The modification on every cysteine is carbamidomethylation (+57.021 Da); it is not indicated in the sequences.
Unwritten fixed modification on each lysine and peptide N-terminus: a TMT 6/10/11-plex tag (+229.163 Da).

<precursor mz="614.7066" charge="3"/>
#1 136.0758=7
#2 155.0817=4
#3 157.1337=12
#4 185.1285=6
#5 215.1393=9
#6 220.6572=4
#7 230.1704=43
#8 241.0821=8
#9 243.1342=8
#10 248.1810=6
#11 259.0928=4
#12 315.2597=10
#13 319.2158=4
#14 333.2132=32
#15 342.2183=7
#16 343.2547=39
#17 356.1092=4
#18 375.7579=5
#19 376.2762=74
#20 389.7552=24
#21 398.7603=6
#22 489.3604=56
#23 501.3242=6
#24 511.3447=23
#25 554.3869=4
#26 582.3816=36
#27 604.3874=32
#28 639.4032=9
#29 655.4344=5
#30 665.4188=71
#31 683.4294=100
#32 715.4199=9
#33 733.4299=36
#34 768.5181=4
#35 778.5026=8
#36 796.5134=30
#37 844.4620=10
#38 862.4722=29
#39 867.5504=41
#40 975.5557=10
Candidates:
#1 LPAATLALEEDLK [99%]
PTMs: only the fixed ones
Molecular formula: C78[13C]8H146N16[15N]2O25
Theoretical neutral mass: 1841.0916 Da
Explained intensity: 86%
Bond coverage: 11 of 12
Source protein: Neurofibromin (Nf1, Q04690)
Protein's organism: Mus musculus
Observed mass: 1841.098 Da
Annotated peaks: {"int. LA-CO": 157.1337, "int. LA": 185.1285, "int. TL": 215.1393, "whole tag": 230.1704, "int. EE-H2O": 241.0821, "int. LE": 243.1342, "int. EE": 259.0928, "a1": 315.2597, "b1": 343.2547, "y1": 376.2762, "y2": 489.3604, "b3": 511.3447, "a4": 554.3869, "b4": 582.3816, "y3": 604.3874, "a5": 655.4344, "b5-H2O": 665.4188, "b5": 683.4294, "y4-H2O": 715.4199, "y4": 733.4299, "a6": 768.5181, "b6-H2O": 778.5026, "b6": 796.5134, "y5-H2O": 844.4620, "y5": 862.4722, "b7": 867.5504, "y6": 975.5557}

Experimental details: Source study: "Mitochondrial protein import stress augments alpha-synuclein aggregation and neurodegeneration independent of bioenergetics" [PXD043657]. Derived from Mus musculus. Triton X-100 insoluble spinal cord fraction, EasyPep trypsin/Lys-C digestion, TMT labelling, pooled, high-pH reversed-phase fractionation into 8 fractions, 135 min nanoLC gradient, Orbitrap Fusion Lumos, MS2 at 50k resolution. Digest: trypsin. Data were collected on Orbitrap Fusion Lumos.